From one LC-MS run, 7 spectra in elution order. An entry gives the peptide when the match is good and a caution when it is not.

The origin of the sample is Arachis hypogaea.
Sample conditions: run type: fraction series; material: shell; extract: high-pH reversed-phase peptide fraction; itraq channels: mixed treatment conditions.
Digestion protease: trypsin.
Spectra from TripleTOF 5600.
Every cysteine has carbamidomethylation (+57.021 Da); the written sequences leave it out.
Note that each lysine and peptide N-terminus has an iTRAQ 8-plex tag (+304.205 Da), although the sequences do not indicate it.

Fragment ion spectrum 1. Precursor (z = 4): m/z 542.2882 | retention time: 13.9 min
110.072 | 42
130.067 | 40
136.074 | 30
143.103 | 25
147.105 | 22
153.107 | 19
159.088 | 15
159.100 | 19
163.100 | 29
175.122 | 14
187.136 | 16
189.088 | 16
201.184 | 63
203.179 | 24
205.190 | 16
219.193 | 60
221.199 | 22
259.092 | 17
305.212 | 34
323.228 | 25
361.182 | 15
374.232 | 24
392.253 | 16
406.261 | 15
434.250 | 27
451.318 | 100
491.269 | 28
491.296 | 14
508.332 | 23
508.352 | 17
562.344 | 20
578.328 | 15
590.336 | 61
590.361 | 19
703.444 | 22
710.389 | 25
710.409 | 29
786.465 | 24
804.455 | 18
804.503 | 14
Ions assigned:
* 175.122 = y(1) +R
* 361.182 = y(3) +EG
* 578.328 = b(2) +SW
* 110.072 = imm(H)
* 305.212 = intact tag
Possible sequences:
1. SWTGTIIGPHNTVHEGR, probability 60%
2. another sequence or form, probability 40%

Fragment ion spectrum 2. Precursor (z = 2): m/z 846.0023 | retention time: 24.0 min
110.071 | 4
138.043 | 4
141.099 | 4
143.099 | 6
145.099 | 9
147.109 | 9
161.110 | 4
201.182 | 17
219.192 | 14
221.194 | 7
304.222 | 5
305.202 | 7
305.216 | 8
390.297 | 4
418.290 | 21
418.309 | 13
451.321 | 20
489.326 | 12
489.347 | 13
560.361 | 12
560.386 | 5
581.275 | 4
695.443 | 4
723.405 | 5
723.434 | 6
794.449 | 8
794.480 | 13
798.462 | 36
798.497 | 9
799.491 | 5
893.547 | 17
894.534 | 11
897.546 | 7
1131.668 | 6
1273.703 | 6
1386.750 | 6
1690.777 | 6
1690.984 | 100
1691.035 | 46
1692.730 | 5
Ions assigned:
* 451.321 = y(1) +K
* 798.462 = y(4) +PYS
* 897.546 = y(5) +V
* 1273.703 = y(9)
* 418.290 = b(1) +L
* 489.326 = b(2) +A
* 560.361 = b(3) +A
* 723.434 = b(4) +Y
* 794.480 = b(5) +A
* 893.547 = b(6) +V
* 390.297 = a(1)
* 1690.984 = precursor
Possible sequences:
1. LAAYAVPYSK, probability 99%

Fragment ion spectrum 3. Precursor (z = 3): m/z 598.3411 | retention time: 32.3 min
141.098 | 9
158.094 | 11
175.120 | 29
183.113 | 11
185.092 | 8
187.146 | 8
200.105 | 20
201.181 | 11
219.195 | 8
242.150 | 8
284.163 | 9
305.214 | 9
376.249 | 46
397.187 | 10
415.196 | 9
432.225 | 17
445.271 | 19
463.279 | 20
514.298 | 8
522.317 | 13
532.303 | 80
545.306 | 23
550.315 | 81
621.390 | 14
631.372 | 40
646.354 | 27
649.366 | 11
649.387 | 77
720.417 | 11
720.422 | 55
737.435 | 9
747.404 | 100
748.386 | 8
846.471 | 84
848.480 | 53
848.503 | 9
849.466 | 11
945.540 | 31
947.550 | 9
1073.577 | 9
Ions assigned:
* 175.120 = y(1) +R
* 432.225 = y(3) +QE
* 545.306 = y(4) +L
* 646.354 = y(5) +T
* 747.404 = y(6) +T
* 846.471 = y(7) +V
* 945.540 = y(8) +V
* 1073.577 = y(9) +Q
* 376.249 = b(1) +A
* 463.279 = b(2) +S
* 550.315 = b(3) +S
* 649.387 = b(4) +V
* 720.417 = b(5) +A
* 848.480 = b(6) +Q
* 947.550 = b(7) +V
* 158.094 = y(1)-NH3
* 415.196 = y(3)-NH3
* 445.271 = b(2)-H2O
* 532.303 = b(3)-H2O
* 631.372 = b(4)-H2O
* 522.317 = a(3)
* 621.390 = a(4)
* 200.105 = int AQ
* 242.150 = int LQ
* 305.214 = intact tag
Possible sequences:
1. ASSVAQVVTTLQER, probability 99%

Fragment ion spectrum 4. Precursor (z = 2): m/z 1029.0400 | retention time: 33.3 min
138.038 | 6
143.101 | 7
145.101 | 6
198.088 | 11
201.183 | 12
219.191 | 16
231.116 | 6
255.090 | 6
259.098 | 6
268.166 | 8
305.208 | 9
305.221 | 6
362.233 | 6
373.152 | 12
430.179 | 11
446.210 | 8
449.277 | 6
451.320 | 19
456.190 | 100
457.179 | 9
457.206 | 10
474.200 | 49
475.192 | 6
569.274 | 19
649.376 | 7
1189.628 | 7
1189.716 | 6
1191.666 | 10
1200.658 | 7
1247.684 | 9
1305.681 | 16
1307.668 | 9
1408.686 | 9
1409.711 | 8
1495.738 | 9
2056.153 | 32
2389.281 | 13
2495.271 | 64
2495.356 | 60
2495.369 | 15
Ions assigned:
* 1408.686 = y(13)
* 1495.738 = y(14) +S
* 362.233 = b(1) +G
* 649.376 = b(4) +SLS
* 1200.658 = b(10)-H2O
Possible sequences:
1. GSLSPSTAVNFSMDIAR, probability 60%
2. another sequence or form, probability 40%

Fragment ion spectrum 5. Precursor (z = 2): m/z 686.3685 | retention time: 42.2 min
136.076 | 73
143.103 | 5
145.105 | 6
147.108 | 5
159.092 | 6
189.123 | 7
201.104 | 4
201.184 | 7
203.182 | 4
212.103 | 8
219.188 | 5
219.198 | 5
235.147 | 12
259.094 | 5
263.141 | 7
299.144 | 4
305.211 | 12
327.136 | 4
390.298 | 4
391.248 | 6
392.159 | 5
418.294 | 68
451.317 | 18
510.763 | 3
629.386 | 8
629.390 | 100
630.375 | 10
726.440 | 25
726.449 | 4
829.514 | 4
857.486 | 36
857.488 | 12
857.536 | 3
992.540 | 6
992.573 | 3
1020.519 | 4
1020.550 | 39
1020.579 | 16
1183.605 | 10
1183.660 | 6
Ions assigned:
* 189.123 = y(2) +VA
* 418.294 = b(1) +L
* 629.390 = b(3) +PN
* 726.449 = b(4) +P
* 857.486 = b(5) +M
* 1020.550 = b(6) +Y
* 1183.605 = b(7) +Y
* 390.298 = a(1)
* 212.103 = int PN
* 263.141 = int YV
* 327.136 = int YY
* 136.076 = imm(Y)
* 305.211 = intact tag
Possible sequences:
1. LPNPMYYVA, probability 99%

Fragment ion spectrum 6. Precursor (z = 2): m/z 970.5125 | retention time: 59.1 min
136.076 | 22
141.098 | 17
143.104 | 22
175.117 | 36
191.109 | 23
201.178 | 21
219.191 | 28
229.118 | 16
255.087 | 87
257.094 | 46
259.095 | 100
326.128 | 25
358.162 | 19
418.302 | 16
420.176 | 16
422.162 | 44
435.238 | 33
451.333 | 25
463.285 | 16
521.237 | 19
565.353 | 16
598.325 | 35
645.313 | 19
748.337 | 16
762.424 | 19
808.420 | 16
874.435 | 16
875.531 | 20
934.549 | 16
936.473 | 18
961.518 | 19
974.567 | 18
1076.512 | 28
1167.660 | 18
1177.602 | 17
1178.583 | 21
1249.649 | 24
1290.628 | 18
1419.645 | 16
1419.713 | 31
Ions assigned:
* 175.117 = y(1) +R
* 936.473 = y(8)
* 1178.583 = y(10) +LE
* 1249.649 = y(11) +A
* 463.285 = b(2) +GT
* 762.424 = b(5) +IDA
* 875.531 = b(6) +L
* 961.518 = precursor-H2O++
Possible sequences:
1. GTIDALESMLMEVAR, probability 90%

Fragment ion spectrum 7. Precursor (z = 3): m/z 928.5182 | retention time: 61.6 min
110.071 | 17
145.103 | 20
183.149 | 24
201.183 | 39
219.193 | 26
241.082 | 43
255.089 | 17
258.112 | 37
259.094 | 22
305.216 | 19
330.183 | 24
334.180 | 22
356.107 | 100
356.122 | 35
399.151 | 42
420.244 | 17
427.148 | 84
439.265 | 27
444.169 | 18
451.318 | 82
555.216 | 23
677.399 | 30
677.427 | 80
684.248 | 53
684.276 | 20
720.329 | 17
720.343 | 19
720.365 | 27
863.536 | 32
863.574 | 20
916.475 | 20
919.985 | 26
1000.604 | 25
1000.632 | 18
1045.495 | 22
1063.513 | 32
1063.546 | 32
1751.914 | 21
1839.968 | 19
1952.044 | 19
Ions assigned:
* 451.318 = y(1) +K
* 677.427 = y(3) +PE
* 420.244 = b(1) +D
* 720.343 = b(4) +AND
* 1063.513 = b(7) +ITE
* 916.475 = b(6)-H2O
* 1045.495 = b(7)-H2O
Possible sequences:
1. DANDITEFLVPILDFVPEK, probability 90%